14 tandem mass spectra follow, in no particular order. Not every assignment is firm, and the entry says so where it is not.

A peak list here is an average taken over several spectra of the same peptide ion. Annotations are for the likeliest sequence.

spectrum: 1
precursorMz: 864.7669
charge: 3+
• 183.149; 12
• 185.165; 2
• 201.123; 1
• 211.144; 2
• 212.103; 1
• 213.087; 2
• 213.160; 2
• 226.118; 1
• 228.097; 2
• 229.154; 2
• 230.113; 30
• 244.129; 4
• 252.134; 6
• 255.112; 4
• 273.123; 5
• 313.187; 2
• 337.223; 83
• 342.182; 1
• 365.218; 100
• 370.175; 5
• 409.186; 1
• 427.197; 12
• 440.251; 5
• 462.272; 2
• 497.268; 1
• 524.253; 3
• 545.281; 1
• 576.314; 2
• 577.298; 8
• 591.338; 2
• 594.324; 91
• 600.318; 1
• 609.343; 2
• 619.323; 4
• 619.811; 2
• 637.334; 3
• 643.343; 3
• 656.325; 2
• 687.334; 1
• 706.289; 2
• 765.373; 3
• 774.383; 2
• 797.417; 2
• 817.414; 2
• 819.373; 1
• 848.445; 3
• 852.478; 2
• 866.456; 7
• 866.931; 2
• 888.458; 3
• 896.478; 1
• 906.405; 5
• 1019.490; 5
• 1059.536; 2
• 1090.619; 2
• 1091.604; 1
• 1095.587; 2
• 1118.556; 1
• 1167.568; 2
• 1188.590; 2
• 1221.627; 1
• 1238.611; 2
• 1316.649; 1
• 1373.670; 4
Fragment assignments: {"y13 2+": 687.334, "b7": 774.383, "y7": 797.417, "y17 2+": 866.456, "y8": 896.478, "y9": 1059.536, "y10": 1188.590, "y12": 1316.649, "y13": 1373.670}
Candidate: M[Oxidation]ADITLISGSTLGGAEYVAEHLAEK
Chance of being right: 90%
Other possibilities: nothing close
Formula: C112H182N28O40S
Matched intensity: 5%
From protein: Protein MioC (mioC, P03817)

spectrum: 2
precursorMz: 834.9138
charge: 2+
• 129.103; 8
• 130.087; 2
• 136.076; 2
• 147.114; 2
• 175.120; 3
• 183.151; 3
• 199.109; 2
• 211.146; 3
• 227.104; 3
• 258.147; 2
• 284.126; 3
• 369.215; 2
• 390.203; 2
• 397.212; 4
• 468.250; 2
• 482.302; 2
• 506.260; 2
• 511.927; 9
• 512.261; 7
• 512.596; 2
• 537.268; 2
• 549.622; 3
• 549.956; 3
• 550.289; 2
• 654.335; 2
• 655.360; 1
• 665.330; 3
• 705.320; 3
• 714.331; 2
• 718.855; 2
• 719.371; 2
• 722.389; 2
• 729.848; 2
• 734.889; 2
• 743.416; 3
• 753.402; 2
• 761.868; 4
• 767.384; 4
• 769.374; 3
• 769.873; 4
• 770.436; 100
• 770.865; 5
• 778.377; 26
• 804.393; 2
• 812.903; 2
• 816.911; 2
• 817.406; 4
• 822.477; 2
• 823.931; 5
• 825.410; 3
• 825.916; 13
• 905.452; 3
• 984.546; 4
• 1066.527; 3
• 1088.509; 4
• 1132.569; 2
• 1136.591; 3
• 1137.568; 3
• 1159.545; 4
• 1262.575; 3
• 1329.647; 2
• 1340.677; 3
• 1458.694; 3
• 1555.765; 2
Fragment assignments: {"y1-H2O": 129.103, "y1-NH3": 130.087, "y1": 147.114, "a2": 183.151, "b2": 211.146, "y2-H2O": 258.147, "internal-PEG": 284.126, "a4": 369.215, "y3": 390.203, "b4": 397.212, "internal-PEGLA": 468.250, "y4": 537.268, "y13 2+": 665.330, "y6": 722.389, "y14 2+": 729.848, "b15 2+": 761.868, "y15-H2O 2+": 769.374, "y15-H2O 2+ isotope": 769.873, "y15 2+": 778.377, "parent-H2O 2+": 825.916, "y10": 1088.509, "b12": 1132.569, "y11": 1159.545, "y13": 1329.647, "y14": 1458.694}
Candidate: IPEGLAGGTEGKFNEK with a sodium ion in place of a proton (+21.982 Da) (unlocalised)
Chance of being right: 99%
Other possibilities: nothing close
From protein: Ferrienterobactin receptor (fepA, P05825)

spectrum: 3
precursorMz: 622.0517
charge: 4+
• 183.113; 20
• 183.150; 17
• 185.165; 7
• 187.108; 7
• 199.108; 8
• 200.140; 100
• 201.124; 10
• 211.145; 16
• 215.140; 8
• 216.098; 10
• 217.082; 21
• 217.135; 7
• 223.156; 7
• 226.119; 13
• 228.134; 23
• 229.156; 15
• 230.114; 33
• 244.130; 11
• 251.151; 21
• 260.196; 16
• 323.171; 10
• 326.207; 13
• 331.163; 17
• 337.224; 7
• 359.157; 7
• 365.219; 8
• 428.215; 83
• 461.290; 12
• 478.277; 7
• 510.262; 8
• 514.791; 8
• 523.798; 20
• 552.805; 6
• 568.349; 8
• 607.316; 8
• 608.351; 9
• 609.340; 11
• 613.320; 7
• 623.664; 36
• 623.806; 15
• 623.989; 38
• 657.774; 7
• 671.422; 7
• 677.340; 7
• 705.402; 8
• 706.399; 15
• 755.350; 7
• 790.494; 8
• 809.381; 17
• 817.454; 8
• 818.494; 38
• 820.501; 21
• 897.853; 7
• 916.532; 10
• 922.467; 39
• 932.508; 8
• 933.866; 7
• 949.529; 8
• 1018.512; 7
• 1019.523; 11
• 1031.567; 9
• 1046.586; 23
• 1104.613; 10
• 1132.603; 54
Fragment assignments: {"a2": 200.140, "b2": 228.134, "y2": 260.196, "y9-H2O 2+": 514.791, "y9 2+": 523.798, "y7": 820.501, "y8-NH3": 932.508, "y8": 949.529, "y9": 1046.586}
Candidate: NIVDGNHQM[Oxidation]EPGMPESFNVLLK
Chance of being right: 35%
Other possibilities: NIVDGNHQMEPGM[Oxidation]PESFNVLLK (20%)
These differ only in where the modification sits.

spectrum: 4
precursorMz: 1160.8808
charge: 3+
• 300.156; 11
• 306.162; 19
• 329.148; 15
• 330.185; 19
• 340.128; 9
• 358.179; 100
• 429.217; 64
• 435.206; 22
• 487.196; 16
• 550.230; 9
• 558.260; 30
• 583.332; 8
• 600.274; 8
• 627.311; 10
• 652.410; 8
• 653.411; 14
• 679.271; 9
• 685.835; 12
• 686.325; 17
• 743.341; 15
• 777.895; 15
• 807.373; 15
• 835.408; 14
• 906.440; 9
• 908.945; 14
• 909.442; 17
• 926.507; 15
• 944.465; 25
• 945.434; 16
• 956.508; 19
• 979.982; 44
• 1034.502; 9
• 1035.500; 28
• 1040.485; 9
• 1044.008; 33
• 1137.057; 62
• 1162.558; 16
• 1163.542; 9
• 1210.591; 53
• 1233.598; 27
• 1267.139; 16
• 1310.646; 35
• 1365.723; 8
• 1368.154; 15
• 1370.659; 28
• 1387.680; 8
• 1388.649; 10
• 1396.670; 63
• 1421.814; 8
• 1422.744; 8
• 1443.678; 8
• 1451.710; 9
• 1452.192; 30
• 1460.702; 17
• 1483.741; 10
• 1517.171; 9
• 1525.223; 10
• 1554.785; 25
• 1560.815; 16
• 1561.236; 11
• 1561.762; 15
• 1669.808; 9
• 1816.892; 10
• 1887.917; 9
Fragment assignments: {"internal-DAL": 300.156, "y2": 306.162, "b3-NH3": 358.179, "b4-NH3": 429.217, "y3": 435.206, "y4": 550.230, "y5": 679.271, "y11 2+": 685.835, "y11 2+ isotope": 686.325, "y13 2+": 777.895, "y6": 807.373, "y14 2+": 835.408, "y7": 906.440, "y15 2+": 908.945, "y15 2+ isotope": 909.442, "y16 2+": 944.465, "y17 2+": 979.982, "y8": 1034.502, "y18-NH3 2+": 1035.500, "y18 2+": 1044.008, "y19 2+": 1137.057, "y9": 1162.558, "y9 isotope": 1163.542, "y20 2+": 1210.591, "y10": 1233.598, "y21 2+": 1267.139, "y22 2+": 1310.646, "y23 2+": 1368.154, "y11": 1370.659, "y24-H2O 2+": 1387.680, "y24 2+": 1396.670, "y25-H2O 2+": 1451.710, "y25-NH3 2+": 1452.192, "y25 2+": 1460.702, "y12": 1483.741, "y13": 1554.785, "y14": 1669.808, "y15": 1816.892, "y16": 1887.917}
Candidate: QFVADQGDSLFWQAAFDALHAQQVKEDEMR
Chance of being right: 99%
Other possibilities: nothing close
Formula: C154H226N42O49S
Matched intensity: 75%

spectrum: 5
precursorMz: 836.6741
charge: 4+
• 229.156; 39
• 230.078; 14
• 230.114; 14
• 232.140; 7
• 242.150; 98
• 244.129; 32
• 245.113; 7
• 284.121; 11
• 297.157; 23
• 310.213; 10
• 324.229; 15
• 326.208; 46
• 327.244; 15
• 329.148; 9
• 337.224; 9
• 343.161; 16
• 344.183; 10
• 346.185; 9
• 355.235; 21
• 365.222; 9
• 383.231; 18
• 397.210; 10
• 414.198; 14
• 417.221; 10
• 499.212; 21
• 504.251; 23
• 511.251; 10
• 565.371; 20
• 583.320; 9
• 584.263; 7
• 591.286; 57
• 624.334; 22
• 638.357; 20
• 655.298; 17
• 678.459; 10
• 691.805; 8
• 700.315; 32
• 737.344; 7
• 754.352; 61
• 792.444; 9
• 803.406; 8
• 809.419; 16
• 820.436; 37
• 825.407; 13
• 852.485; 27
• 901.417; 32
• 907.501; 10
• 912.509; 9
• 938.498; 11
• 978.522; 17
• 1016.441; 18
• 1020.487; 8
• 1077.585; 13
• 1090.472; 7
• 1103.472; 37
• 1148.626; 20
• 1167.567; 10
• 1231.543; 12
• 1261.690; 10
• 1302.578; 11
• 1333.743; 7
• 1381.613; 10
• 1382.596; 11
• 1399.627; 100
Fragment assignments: {"y2": 232.140, "internal-AVA": 242.150, "internal-PAQ": 297.157, "internal-LPI": 324.229, "internal-NDV": 329.148, "internal-IND": 343.161, "y3": 346.185, "internal-AVAI": 355.235, "internal-AIND": 414.198, "y4": 417.221, "internal-PAQSD": 499.212, "y5": 504.251, "internal-PWWN": 584.263, "y6": 591.286, "internal-PWWNA": 655.298, "y13-NH3 2+": 691.805, "y13 2+": 700.315, "y7": 754.352, "y8": 901.417, "y9": 1016.441, "y10": 1103.472, "b9": 1148.626, "y11": 1231.543, "y12": 1302.578, "b11": 1333.743, "y13-H2O": 1381.613, "y13-NH3": 1382.596, "y13": 1399.627}
Candidate: [Carboxymethyl]-IALPILPWWNAVAINDVPAQSDFYSSANGR
Chance of being right: 90%
Other possibilities: nothing close
Formula: C154H227N39O45
Matched intensity: 56%
From protein: Uncharacterized chaperone protein YegD (yegD, P36928)

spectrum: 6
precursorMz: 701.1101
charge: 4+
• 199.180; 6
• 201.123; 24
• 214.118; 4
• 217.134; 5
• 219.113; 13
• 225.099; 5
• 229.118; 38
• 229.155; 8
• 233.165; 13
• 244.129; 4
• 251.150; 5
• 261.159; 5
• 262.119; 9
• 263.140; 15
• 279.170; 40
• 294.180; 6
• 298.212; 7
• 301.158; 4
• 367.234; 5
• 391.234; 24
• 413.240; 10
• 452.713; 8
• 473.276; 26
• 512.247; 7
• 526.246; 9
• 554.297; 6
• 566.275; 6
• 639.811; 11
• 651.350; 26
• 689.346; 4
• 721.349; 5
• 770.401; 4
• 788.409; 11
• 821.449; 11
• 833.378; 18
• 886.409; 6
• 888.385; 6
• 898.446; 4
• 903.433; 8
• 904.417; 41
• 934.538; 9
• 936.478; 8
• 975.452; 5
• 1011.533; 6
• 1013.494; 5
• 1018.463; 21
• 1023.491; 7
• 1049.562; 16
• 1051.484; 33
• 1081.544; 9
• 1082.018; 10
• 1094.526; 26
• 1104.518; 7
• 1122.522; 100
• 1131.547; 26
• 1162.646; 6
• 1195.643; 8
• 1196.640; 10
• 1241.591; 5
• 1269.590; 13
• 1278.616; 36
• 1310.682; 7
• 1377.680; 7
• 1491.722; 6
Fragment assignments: {"a2": 201.123, "b2": 229.118, "y2": 294.180, "internal-ALL": 298.212, "y3": 391.234, "b4": 413.240, "y4": 554.297, "y9 2+": 566.275, "y10 2+": 639.811, "y5": 651.350, "y11 2+": 689.346, "y6": 788.409, "y7-NH3": 886.409, "y7": 903.433, "y8": 1018.463, "b10": 1049.562, "y18 2+": 1082.018, "y9": 1131.547, "b11": 1162.646, "y10": 1278.616, "y11": 1377.680, "y12": 1491.722}
Candidate: LDALLIHSGELF[Deamidated]NVFLDDHPYPFK
Chance of being right: 99%
Other possibilities: nothing close
Formula: C134H193N29O37
Matched intensity: 37%
From protein: Xaa-Pro dipeptidase (pepQ, P21165)

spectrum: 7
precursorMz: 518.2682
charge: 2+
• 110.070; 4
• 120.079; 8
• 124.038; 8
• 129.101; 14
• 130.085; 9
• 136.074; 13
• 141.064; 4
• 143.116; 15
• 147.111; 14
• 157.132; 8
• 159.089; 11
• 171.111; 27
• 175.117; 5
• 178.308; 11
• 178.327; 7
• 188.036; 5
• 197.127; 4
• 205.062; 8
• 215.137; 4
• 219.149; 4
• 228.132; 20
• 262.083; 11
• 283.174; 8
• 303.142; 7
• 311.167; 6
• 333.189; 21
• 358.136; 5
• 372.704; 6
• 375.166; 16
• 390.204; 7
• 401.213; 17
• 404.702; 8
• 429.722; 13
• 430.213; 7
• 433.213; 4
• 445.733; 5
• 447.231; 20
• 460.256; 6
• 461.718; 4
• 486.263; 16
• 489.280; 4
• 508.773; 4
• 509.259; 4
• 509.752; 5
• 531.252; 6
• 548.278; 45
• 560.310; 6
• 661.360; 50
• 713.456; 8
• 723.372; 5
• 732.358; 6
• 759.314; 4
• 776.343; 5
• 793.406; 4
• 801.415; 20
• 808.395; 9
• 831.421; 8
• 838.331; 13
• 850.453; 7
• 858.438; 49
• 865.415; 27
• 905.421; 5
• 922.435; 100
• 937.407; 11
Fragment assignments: {"y1-H2O": 129.101, "y1-NH3": 130.085, "a2": 143.116, "y1": 147.111, "W immonium": 159.089, "b2": 171.111, "internal-LT-H2O": 197.127, "internal-GM[Oxidation]": 205.062, "internal-LT": 215.137, "b3": 228.132, "internal-GGM[Oxidation]": 262.083, "b4-CH4SO": 311.167, "y2": 333.189, "y6-CH4SO 2+": 372.704, "b4": 375.166, "y7-CH4SO 2+": 401.213, "y6 2+": 404.702, "y8-CH4SO 2+": 429.722, "y7 2+": 433.213, "y3": 447.231, "y8 2+": 461.718, "parent-CH4SO 2+": 486.263, "parent-H2O 2+": 509.259, "parent-NH3 2+": 509.752, "y4-NH3": 531.252, "y4": 548.278, "y5": 661.360, "y7-CH4SO": 801.415, "y6": 808.395, "y8-CH4SO": 858.438, "y7": 865.415, "y8": 922.435}
Candidate: LGGM[Oxidation]LTNWK
Chance of being right: 99%
Other possibilities: nothing close
Formula: C46H74N12O13S
Matched intensity: 74%
From protein: Small ribosomal subunit protein uS2 (rpsB, P0A7V0)

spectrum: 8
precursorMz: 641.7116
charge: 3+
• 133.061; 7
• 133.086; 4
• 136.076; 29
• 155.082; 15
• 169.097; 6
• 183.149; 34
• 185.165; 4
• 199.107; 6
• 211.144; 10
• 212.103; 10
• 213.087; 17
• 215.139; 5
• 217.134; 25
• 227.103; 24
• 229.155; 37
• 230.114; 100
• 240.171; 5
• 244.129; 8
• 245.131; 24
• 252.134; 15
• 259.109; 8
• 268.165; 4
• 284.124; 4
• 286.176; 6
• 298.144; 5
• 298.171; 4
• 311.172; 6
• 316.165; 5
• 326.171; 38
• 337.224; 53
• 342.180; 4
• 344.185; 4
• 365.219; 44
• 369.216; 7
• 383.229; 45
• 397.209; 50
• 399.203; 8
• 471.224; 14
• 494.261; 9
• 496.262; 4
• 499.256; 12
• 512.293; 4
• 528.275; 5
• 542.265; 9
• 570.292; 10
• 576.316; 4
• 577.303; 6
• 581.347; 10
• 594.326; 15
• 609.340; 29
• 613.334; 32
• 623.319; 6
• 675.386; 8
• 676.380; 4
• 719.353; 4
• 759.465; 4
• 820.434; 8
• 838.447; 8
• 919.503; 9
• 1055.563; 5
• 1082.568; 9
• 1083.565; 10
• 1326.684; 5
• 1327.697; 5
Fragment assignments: {"a2": 183.149, "b2": 211.144, "y11 2+": 594.326, "y7": 759.465}
Candidate: LPPFAIPESLVVVTEIAK
Chance of being right: 60%
Other possibilities: nothing close

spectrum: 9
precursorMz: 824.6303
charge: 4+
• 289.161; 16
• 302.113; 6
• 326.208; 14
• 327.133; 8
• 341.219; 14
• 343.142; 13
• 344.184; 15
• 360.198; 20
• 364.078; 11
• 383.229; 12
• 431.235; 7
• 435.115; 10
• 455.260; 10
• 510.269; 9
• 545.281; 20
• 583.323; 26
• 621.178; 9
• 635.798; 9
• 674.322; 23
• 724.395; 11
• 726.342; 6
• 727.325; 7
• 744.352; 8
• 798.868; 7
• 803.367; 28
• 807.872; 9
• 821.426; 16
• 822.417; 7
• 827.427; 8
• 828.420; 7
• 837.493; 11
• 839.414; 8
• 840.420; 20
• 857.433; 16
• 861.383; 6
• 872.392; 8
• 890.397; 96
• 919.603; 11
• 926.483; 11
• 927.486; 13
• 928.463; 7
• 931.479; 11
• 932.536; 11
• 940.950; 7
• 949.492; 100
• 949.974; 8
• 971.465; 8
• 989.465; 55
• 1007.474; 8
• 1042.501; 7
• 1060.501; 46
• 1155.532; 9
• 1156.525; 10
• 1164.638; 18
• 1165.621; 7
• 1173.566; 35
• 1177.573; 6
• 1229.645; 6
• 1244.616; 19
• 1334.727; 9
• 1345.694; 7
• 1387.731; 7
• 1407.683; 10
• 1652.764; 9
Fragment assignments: {"y3": 289.161, "internal-DW": 302.113, "internal-NDP": 327.133, "y4": 360.198, "y5": 431.235, "y6": 545.281, "y7": 674.322, "y8": 803.367, "y9-H2O": 872.392, "y9": 890.397, "y10-H2O": 971.465, "y10": 989.465, "y11-H2O": 1042.501, "y11": 1060.501, "y12": 1173.566, "y13": 1244.616, "y14": 1407.683, "y16": 1652.764}
Candidate: DNISNDPM[Oxidation]NVIDWINMYALAVSEENAAGGR
Chance of being right: 60%
Other possibilities: DNISNDPMNVIDWINM[Oxidation]YALAVSEENAAGGR (20%); DNISNDPMNVIDW[Oxidation]INMYALAVSEENAAGGR (10%)
These differ only in where the modification sits.
From protein: L-serine dehydratase TdcG (tdcG, P42630)

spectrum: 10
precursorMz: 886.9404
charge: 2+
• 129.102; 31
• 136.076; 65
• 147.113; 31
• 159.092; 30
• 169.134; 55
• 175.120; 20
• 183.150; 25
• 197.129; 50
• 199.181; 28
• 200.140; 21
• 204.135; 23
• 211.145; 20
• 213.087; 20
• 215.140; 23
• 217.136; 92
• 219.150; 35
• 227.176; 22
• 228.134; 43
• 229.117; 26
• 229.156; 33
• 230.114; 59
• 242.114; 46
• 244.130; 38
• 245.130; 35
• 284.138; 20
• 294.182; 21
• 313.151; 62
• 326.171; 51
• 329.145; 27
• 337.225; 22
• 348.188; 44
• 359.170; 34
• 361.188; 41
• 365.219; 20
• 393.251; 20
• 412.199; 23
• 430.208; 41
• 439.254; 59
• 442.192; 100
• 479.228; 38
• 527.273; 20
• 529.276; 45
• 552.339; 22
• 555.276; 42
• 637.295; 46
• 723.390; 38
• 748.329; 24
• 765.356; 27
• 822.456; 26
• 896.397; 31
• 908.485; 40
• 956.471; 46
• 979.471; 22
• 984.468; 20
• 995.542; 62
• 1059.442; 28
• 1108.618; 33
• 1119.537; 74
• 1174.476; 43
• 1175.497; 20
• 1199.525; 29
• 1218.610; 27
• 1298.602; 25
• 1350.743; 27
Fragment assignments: {"y1-H2O": 129.102, "y1": 147.113, "b3": 242.114, "b4": 313.151, "b5": 442.192, "b6": 555.276, "y10": 1119.537, "y11": 1218.610}
Candidate: [Acetyl]-AAGAELVGMEDLADQIK
Chance of being right: 90%
Other possibilities: nothing close
Formula: C75H125N19O28S
Matched intensity: 18%
From protein: Large ribosomal subunit protein uL1 (rplA, P0A7L0)

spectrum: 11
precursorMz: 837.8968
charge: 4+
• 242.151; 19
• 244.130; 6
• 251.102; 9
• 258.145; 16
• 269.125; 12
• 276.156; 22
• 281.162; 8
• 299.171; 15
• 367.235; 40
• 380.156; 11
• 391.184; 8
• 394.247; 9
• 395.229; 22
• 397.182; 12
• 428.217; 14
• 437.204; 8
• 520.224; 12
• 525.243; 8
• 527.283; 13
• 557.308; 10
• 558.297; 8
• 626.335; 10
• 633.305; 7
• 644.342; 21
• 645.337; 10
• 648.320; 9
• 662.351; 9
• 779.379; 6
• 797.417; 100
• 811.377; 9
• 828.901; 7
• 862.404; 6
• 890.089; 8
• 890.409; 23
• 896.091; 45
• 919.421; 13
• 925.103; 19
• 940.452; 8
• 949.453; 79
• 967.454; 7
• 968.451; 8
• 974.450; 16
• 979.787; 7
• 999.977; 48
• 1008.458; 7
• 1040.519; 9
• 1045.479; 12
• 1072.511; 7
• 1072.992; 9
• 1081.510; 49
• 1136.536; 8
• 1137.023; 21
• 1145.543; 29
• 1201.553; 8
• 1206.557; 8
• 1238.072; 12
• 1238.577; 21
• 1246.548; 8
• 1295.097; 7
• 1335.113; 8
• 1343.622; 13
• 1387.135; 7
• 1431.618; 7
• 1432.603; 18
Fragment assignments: {"b2": 242.151, "internal-YS": 251.102, "y2-H2O": 258.145, "y2": 276.156, "b3-H2O": 281.162, "b3": 299.171, "y3": 391.184, "b4-H2O": 394.247, "b4-NH3": 395.229, "internal-EQVA": 428.217, "y4": 520.224, "b5-H2O": 557.308, "b5-NH3": 558.297, "y15 3+": 633.305, "b6-H2O": 644.342, "b6-H2O isotope": 645.337, "y5": 648.320, "b6": 662.351, "y12 2+": 779.379, "y6": 811.377, "y15-H2O 2+": 940.452, "y15 2+": 949.453, "y7": 974.450, "y24 3+": 979.787, "y16 2+": 999.977, "y8": 1045.479, "y17-H2O 2+": 1072.511, "y17-NH3 2+": 1072.992, "y17 2+": 1081.510, "y18-H2O 2+": 1136.536, "y18-NH3 2+": 1137.023, "y18 2+": 1145.543, "y20 2+": 1238.072, "y20 2+ isotope": 1238.577, "y22-H2O 2+": 1335.113}
Candidate: QIGIYSPN[Deamidated]GQQYTPQDREQVAYYKEDEK
Chance of being right: 65%
Other possibilities: QIGIYSPNGQ[Deamidated]QYTPQDREQVAYYKEDEK (25%); QIGIYSPNGQQ[Deamidated]YTPQDREQVAYYKEDEK (10%)
These differ only in where the modification sits.
From protein: Pyruvate dehydrogenase E1 component (aceE, P0AFG8)

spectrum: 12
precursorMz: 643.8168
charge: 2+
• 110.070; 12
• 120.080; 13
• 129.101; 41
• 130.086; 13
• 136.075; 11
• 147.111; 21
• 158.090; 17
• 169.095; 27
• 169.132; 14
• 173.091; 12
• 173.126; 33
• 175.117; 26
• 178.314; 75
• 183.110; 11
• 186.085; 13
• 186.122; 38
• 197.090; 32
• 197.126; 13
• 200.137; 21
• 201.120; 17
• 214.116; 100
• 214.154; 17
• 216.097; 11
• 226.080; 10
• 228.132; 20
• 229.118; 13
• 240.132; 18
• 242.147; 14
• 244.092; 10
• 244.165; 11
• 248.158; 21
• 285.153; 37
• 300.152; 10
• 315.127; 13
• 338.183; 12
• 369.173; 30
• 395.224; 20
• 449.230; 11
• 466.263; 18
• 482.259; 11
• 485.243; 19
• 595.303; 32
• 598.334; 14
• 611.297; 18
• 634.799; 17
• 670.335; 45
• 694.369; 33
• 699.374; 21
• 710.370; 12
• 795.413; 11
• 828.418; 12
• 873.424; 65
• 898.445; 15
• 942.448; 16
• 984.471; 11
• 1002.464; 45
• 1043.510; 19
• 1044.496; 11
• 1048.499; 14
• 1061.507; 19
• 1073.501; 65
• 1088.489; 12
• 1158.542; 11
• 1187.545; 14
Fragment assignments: {"F immonium": 120.080, "y1-H2O": 129.101, "y1-NH3": 130.086, "Y immonium": 136.075, "y1": 147.111, "internal-NA-CO": 158.090, "internal-NA": 186.085, "a2": 186.122, "b2-NH3": 197.090, "b2": 214.116, "y2": 248.158, "b3": 285.153, "internal-NAE": 315.127, "y3": 395.224, "y4-NH3": 449.230, "y4": 466.263, "y5": 595.303, "parent-H2O 2+": 634.799, "y6": 710.370, "y7": 873.424, "y8": 1002.464, "y9": 1073.501, "y10": 1187.545}
Candidate: VNAEYV[Oxidation]EAFTK
Chance of being right: 99%
Other possibilities: nothing close
Formula: C58H87N13O20
Matched intensity: 47%
From protein: ATP synthase subunit alpha (atpA, P0ABB0)

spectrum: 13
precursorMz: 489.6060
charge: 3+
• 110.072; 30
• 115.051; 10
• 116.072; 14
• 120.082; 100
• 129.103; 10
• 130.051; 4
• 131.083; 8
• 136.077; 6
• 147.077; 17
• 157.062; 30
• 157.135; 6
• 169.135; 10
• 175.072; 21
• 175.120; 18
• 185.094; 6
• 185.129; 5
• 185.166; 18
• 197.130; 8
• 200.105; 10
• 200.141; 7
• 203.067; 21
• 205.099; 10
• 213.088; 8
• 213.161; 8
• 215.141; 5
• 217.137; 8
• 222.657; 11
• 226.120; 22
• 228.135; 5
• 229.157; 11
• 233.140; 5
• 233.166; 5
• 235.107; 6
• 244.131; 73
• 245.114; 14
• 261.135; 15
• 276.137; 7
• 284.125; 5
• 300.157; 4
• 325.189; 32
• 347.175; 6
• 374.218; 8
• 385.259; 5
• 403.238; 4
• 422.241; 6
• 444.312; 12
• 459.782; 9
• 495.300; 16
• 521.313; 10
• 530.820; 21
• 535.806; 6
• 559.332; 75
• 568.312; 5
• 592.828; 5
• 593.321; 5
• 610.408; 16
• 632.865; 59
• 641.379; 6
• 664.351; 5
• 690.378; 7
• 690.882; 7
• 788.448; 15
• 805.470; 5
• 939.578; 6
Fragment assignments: {"y1": 175.120, "a2": 185.094, "b2": 213.088, "b3": 284.125, "y3": 385.259, "y9 2+": 535.806, "y5": 610.408, "y8": 939.578}
Candidate: PDALMTDLPKPLR
Chance of being right: 90%
Other possibilities: nothing close
Formula: C65H111N17O19S
Matched intensity: 7%
From protein: ATP-dependent RNA helicase RhlB (rhlB, P0A8J8)

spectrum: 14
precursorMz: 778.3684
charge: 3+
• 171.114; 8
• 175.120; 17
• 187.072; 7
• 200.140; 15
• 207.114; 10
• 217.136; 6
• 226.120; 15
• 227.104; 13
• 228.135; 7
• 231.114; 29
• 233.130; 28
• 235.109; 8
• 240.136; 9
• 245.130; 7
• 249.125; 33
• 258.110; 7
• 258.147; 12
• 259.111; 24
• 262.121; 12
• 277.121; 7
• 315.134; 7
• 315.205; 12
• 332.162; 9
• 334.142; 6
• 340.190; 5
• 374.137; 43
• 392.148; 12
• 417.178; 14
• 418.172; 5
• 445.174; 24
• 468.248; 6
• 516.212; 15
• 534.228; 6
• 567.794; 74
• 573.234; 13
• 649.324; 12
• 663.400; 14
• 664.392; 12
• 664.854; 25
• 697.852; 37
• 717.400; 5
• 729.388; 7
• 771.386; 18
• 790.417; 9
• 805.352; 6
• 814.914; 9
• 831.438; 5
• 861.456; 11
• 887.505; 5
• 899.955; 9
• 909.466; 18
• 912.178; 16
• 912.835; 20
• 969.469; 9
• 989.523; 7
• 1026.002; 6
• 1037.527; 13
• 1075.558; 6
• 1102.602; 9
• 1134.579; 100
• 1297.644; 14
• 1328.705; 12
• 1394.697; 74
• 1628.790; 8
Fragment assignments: {"internal-GI": 171.114, "y1": 175.120, "internal-DA": 187.072, "internal-SF-CO": 207.114, "internal-FP-CO": 217.136, "internal-PQ": 226.120, "internal-SF": 235.109, "internal-GIS-H2O": 240.136, "internal-FP": 245.130, "internal-DAA": 258.110, "internal-GIS": 258.147, "internal-NF": 262.121, "internal-DAAG": 315.134, "internal-SFP": 332.162, "y9 2+": 567.794, "y10 2+": 649.324, "y5": 663.400, "y5 isotope": 664.392, "y11 2+": 697.852, "y12 2+": 771.386, "y15 2+": 899.955, "y7": 909.466, "y8": 1037.527, "y9": 1134.579, "y10": 1297.644, "y11": 1394.697, "y13": 1628.790}
Candidate: EF[Deamidated]DAAGISFPYPQMDVNFKR
Chance of being right: 99%
Other possibilities: nothing close
Formula: C107H153N25O32S
Matched intensity: 53%
From protein: Small-conductance mechanosensitive channel (mscS, P0C0S1)

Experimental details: Source species: Escherichia coli. Fragmentation = HCD.